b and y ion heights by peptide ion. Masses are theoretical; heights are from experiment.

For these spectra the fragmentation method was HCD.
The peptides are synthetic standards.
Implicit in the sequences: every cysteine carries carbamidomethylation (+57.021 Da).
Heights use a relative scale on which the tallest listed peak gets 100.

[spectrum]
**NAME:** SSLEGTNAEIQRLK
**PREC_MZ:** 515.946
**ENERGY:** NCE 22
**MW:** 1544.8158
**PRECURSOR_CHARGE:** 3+
                m/z  relative abundance          Annotation
            147.113                   1                 y1+
            175.071                  26                 b2+
            260.197                   1                 y2+
            288.155                   6                 b3+
            329.224                   1                y5++
            393.745                   1                y6++
            416.298                   1                 y3+
            417.198                   7                 b4+
            429.264                   1                y7++
            474.219                   1                 b5+
            486.285                   2                y8++
            536.809                   5                y9++
            544.357                   1                 y4+
            565.320                  76               y10++
            575.267                   1                 b6+
            629.841                 100               y11++
            643.820                   1               b12++
            657.441                   1                 y5+
            686.383                  86               y12++
            689.310                   1                 b7+
            700.362                   1               b13++
            729.899                   9               y13++
            786.483                   1                 y6+
            857.520                   1                 y7+
            889.390                   1                 b9+

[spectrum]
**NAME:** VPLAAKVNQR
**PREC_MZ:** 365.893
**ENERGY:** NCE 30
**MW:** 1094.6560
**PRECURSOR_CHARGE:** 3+
                m/z  relative abundance          Annotation
            175.119                  48                 y1+
            197.128                  13                 b2+
            303.178                   9                 y2+
            322.696                  19                y5++
            358.214                  29                y6++
            393.733                  93                y7++
            417.220                  35                 y3+
            450.275                 100                y8++
            498.801                  48                y9++
            516.289                  40                 y4+
            644.384                  12                 y5+
            715.421                  12                 y6+
            786.458                  27                 y7+

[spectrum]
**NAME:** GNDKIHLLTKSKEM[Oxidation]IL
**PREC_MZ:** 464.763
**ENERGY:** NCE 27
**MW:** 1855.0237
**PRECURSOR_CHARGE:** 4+
                m/z  relative abundance          Annotation
            132.102                 100                 y1+
            245.186                   8                 y2+
            333.172                   8                b6++
            389.714                  15                b7++
            392.221                   4                 y3+
            446.256                  16                b8++
            483.270                   6                y8++
            488.944                   6              b13+++
            528.278                   6                 b5+
            537.956                  71              b14+++
            539.812                   6                y9++
            560.827                  10               b10++
            575.650                  87              b15+++
            596.354                  14               y10++
            664.884                   8               y11++
            665.337                   9                 b6+
            736.391                  10                 y6+
            778.421                   9                 b7+
            806.430                  22               b14++

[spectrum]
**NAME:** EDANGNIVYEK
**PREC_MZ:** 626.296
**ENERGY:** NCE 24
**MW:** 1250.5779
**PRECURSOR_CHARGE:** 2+
                m/z  relative abundance          Annotation
            147.113                  25                 y1+
            245.077                  31                 b2+
            276.155                  31                 y2+
            316.114                   9                 b3+
            411.721                   1                y7++
            430.157                   5                 b4+
            439.219                 100                 y3+
            468.743                   9                y8++
            487.178                   1                 b5+
            504.261                   5                y9++
            538.287                  61                 y4+
            561.775                   2               y10++
            601.221                   2                 b6+
            651.371                  26                 y5+
            714.305                   5                 b7+
            765.414                  17                 y6+
            813.374                   5                 b8+
            822.436                  66                 y7+
            936.479                  41                 y8+
            976.437                   2                 b9+
           1007.516                  35                 y9+
           1105.480                   2                b10+
           1122.543                   4                y10+

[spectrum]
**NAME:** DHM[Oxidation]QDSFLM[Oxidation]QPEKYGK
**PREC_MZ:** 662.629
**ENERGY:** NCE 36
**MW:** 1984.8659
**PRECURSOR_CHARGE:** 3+
                m/z  relative abundance          Annotation
            147.113                   9                 y1+
            204.134                  19                 y2+
            253.093                  53                 b2+
            361.198                  13                y6++
            365.627                   5                b6++
            367.198                  30                 y3+
            400.129                  14                 b3+
            439.161                   2                b7++
            495.293                  20                 y4+
            495.703                   2                b8++
            528.187                  10                 b4+
            624.335                   9                 y5+
            643.214                  16                 b5+
            721.388                 100                 y6+
            730.246                  23                 b6+
            877.315                  37                 b7+
            990.399                  25                 b8+
            996.482                  13                 y8+
           1109.566                   6                 y9+

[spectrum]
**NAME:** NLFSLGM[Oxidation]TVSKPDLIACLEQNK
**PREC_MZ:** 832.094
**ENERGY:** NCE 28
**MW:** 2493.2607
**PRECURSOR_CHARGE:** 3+
                m/z  relative abundance          Annotation
            147.113                   6                 y1+
            228.134                  44                 b2+
            261.156                  11                 y2+
            375.203                  25                 b3+
            389.214                   5                 y3+
            462.235                   6                 b4+
            488.250                   4                y8++
            518.257                   8                 y4+
            575.319                   3                 b5+
            631.341                   7                 y5+
            650.832                   6               y11++
            714.879                   4               y12++
            758.395                   9               y13++
            760.395                   3               b14++
            779.376                   4                 b7+
            791.372                  16                 y6+
            807.930                   7               y14++
            858.453                  15               y15++
            862.409                  28                 y7+
            931.971                   9               y16++
            932.471                   7               b17++
            960.482                  68               y17++
            975.493                  10                 y8+
           1017.024                  26               y18++
           1060.540                  81               y19++
           1066.524                   3                b10+
           1088.577                   7                 y9+
           1134.074                 100               y20++
           1190.616                   3               y21++
           1300.657                  27                y11+
           1515.784                   5                y13+

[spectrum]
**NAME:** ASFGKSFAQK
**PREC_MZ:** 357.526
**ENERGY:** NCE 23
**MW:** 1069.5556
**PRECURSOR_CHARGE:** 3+
                m/z  relative abundance          Annotation
            147.113                  13                 y1+
            159.076                  19                 b2+
            275.171                   3                 y2+
            306.145                   1                 b3+
            346.208                   7                 y3+
            354.706                   8                y6++
            363.166                   1                 b4+
            383.216                  41                y7++
            456.751                 100                y8++
            491.261                   9                 b5+
            493.277                   7                 y4+
            500.267                  81                y9++
            578.293                   1                 b6+
            580.309                  27                 y5+
            708.404                   6                 y6+
            725.362                   3                 b7+
            765.425                  26                 y7+
            796.399                   1                 b8+
            912.494                   1                 y8+

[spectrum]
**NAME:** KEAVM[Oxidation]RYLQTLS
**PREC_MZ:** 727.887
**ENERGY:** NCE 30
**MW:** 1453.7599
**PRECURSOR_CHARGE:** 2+
                m/z  relative abundance          Annotation
            106.050                   3                 y1+
            219.134                  16                 y2+
            258.145                  15                 b2+
            320.182                   6                 y3+
            329.182                  10                 b3+
            428.250                   7                 b4+
            447.729                   4                b7++
            448.240                   7                 y4+
            504.271                  13                b8++
            568.300                  60                b9++
            618.824                 100               b10++
            675.366                  78               b11++
            731.387                   4                 b6+
            880.489                  10                 y7+
            894.450                   9                 b7+
           1007.534                  26                 b8+
           1027.524                  12                 y8+
           1126.593                   9                 y9+
           1135.593                  18                 b9+
           1197.630                  24                y10+
           1236.641                   9                b10+
           1326.672                  14                y11+

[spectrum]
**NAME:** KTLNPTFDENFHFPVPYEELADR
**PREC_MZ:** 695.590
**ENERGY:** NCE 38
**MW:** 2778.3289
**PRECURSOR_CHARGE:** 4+
                m/z  relative abundance          Annotation
            175.119                 100                 y1+
            230.150                   5                 b2+
            290.146                  13                 y2+
            343.234                   6                 b3+
            361.183                  37                 y3+
            457.277                   9                 b4+
            474.267                  42                 y4+
            496.738                  16                y8++
            603.310                  42                 y5+
            722.846                  39               b12++
            732.352                  51                 y6+
            796.381                  28               b13++
            894.441                  11               b15++
            895.416                  45                 y7+
            992.468                  23                 y8+
           1160.558                  10                b10+
           1307.627                  13                b11+

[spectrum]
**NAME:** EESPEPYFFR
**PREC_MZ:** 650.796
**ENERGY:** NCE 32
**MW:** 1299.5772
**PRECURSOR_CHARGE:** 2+
                m/z  relative abundance          Annotation
            175.119                   8                 y1+
            259.092                  15                 b2+
            322.187                  10                 y2+
            346.124                   3                 b3+
            365.190                  13                y5++
            469.256                  12                 y3+
            478.237                  10                y7++
            521.753                   4                y8++
            632.319                   7                 y4+
            729.372                 100                 y5+
            858.414                  11                 y6+
            955.467                  38                 y7+
           1042.499                  20                 y8+
           1171.542                   1                 y9+

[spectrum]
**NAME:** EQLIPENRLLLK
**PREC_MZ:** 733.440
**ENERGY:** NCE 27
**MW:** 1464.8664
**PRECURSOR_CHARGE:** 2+
                m/z  relative abundance          Annotation
            147.113                   4                 y1+
            258.108                  20                 b2+
            260.197                   5                 y2+
            371.193                  45                 b3+
            373.281                   1                 y3+
            484.277                   8                 b4+
            486.365                   1                 y4+
            490.762                   1                b8++
            491.806                   9                y8++
            547.304                   1                b9++
            548.348                   4                y9++
            603.846                   2               b10++
            604.890                   3               y10++
            642.466                   1                 y5+
            668.919                   3               y11++
            756.509                   3                 y6+
            885.552                   1                 y7+
            980.516                   1                 b8+
            982.604                 100                 y8+
           1093.600                   1                 b9+
           1095.688                   9                 y9+
           1206.684                   4                b10+
           1208.772                   8                y10+
           1319.768                   4                b11+

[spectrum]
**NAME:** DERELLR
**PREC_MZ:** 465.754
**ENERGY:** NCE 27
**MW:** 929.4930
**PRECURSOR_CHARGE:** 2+
                m/z  relative abundance          Annotation
            175.119                   9                 y1+
            245.077                   1                 b2+
            265.614                   1                b4++
            288.203                   1                 y2+
            322.156                   1                b5++
            343.719                   9                y5++
            401.178                   1                 b3+
            401.287                   2                 y3+
            408.240                 100                y6++
            530.221                   1                 b4+
            530.330                   3                 y4+
            643.305                   3                 b5+
            756.389                   5                 b6+

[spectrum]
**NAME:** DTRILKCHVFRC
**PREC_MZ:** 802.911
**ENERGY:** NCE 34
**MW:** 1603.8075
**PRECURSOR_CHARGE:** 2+
                m/z  relative abundance          Annotation
            179.048                   4                 y1+
            217.082                   3                 b2+
            335.150                   2                 y2+
            373.183                   6                 b3+
            444.242                   1                b7++
            482.218                   3                 y3+
            486.267                   1                 b4+
            503.739                   1                y7++
            512.771                   2                b8++
            560.281                   1                y8++
            562.306                   3                b9++
            581.286                   2                 y4+
            599.351                   1                 b5+
            616.823                   1                y9++
            635.840                   2               b10++
            694.874                   2               y10++
            713.890                   9               b11++
            718.345                   6                 y5+
            727.446                   2                 b6+
            745.398                 100               y11++
            878.376                   6                 y6+
            887.477                   1                 b7+
           1006.471                   5                 y7+
           1024.536                   1                 b8+
           1119.555                   5                 y8+
           1123.604                   2                 b9+
           1232.639                   5                 y9+
           1270.672                   1                b10+

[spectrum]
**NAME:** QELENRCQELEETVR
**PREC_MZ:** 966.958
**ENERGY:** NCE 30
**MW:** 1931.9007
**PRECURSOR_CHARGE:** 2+
                m/z  relative abundance          Annotation
            175.119                  44                 y1+
            258.108                   6                 b2+
            375.235                  39                 y3+
            504.278                  41                 y4+
            633.320                   5                 y5+
            660.322                   6               y10++
            717.344                  78               y11++
            746.404                  25                 y6+
            770.379                   5                 b6+
            838.407                 100               y13++
            875.447                   7                 y7+
           1058.468                   6                 b8+
           1163.536                  23                 y9+
           1187.511                  22                 b9+
           1300.595                   5                b10+
           1429.638                  24                b11+
           1558.680                  15                b12+
           1758.796                   9                b14+